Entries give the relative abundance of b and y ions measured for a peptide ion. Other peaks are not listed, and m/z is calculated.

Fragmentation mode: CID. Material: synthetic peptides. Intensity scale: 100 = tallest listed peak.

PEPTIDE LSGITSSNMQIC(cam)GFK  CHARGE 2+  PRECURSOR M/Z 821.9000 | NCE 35
258.145 2 b3
294.181 2 y2
351.203 9 y3
371.229 8 b4
472.277 7 b5
499.233 1 y8^2
511.233 42 y4
542.749 2 y9^2
559.309 3 b6
624.317 23 y5
636.789 11 y11^2
646.341 4 b7
693.331 6 y12^2
721.842 13 y13^2
752.376 24 y6
760.384 6 b8
765.358 10 y14^2
883.416 21 y7
891.424 6 b9
997.459 30 y8
1019.483 10 b10
1084.491 40 y9
1132.567 15 b11
1171.523 67 y10
1272.571 100 y11
1292.597 6 b12
1349.619 3 b13
1385.655 1 y12
1442.677 2 y13
1496.687 7 b14

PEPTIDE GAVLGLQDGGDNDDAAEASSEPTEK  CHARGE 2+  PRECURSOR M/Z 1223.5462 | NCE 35
377.203 2 y3
398.240 5 b5
474.256 95 y4
511.324 17 b6
603.298 15 y5
639.382 14 b7
690.330 41 y6
754.409 20 b8
777.362 100 y7
811.431 3 b9
846.845 2 y17^2
848.400 99 y8
868.452 5 b10
904.359 1 y18^2
968.388 12 y19^2
977.442 74 y9
983.479 18 b11
1024.930 17 y20^2
1048.479 63 y10
1053.441 40 y21^2
1097.522 11 b12
1109.983 80 y22^2
1119.516 48 y11
1159.517 36 y23^2
1212.549 8 b13
1234.543 23 y12
1327.576 21 b14
1349.570 20 y13
1398.613 19 b15
1463.613 37 y14
1469.650 26 b16
1578.640 17 y15
1598.693 35 b17
1635.662 19 y16
1669.730 34 b18
1692.683 75 y17
1756.762 15 b19
1807.710 59 y18
1843.794 7 b20
1935.769 10 y19
1972.837 52 b21

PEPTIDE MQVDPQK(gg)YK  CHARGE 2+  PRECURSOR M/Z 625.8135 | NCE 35
260.106 47 b2
310.176 9 y2
359.175 24 b3
389.216 9 y5^2
446.730 3 y6^2
474.202 31 b4
496.264 11 y7^2
552.314 23 y3
552.761 7 b8^2
560.293 11 y8^2
571.254 8 b5
680.373 1 y4
699.313 5 b6
777.425 100 y5
892.452 64 y6
941.451 9 b7
991.521 76 y7
1104.514 9 b8
1119.579 3 y8

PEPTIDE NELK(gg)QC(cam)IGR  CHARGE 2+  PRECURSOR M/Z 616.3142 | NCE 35
175.119 2 y1
232.140 39 y2
244.093 21 b2
253.131 2 y4^2
345.224 17 y3
357.177 37 b3
438.229 13 y6^2
494.771 95 y7^2
500.748 2 b7^2
505.255 53 y4
529.258 3 b8^2
559.293 90 y8^2
599.315 58 b4
633.314 100 y5
727.373 12 b5
875.452 76 y6
887.404 7 b6
988.536 33 y7
1000.488 30 b7
1057.510 7 b8

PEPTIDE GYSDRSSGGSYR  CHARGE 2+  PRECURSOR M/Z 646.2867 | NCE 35
308.124 2 b3
338.182 3 y2
423.151 2 b4
425.214 1 y3
434.183 1 b9^2
435.215 100 y8^2
482.236 3 y4
492.728 3 y9^2
536.244 6 y10^2
539.257 7 y5
559.231 2 b11^2
579.252 11 b5
626.289 16 y6
666.284 3 b6
713.321 29 y7
753.316 3 b7
810.338 5 b8
867.359 5 b9
954.391 8 b10
1117.454 14 b11

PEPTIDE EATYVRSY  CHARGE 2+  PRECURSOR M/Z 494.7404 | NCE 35
182.081 6 y1
201.087 3 b2
269.113 11 y2
302.135 2 b3
344.177 3 y5^2
394.701 13 y6^2
404.203 2 b7^2
425.214 100 y3
430.219 3 y7^2
465.198 2 b4
524.283 72 y4
564.266 2 b5
687.346 17 y5
720.367 3 b6
788.394 11 y6
807.400 2 b7